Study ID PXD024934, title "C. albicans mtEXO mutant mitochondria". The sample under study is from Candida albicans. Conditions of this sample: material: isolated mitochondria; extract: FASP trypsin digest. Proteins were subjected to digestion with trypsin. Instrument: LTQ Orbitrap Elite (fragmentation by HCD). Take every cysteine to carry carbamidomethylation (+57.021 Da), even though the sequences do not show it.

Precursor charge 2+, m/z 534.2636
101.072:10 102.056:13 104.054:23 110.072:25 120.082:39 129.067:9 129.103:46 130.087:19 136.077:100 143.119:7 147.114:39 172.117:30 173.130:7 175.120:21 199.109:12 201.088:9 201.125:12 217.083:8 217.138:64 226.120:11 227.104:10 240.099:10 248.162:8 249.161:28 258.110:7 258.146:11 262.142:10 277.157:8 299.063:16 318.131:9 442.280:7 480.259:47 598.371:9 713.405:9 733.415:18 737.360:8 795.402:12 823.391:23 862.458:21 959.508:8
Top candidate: MISETMVEK
Assignment confidence: highly likely, 90%
PTMs: none
Calculated monoisotopic mass: 1066.5039 Da
Error: +8.2 ppm
Backbone bonds with an ion: 2 of 8
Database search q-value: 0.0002
Organism: Candida albicans
Stretches of unproven order: M1-I2, S3-E8
Peak labels: 102.056 (imm E), 104.054 (imm M), 129.103 (y1-H2O), 130.087 (y1-NH3), 147.114 (y1), 217.138 (a2), 258.146 (y2-H2O), 318.131 (internal-SET), 823.391 (y7)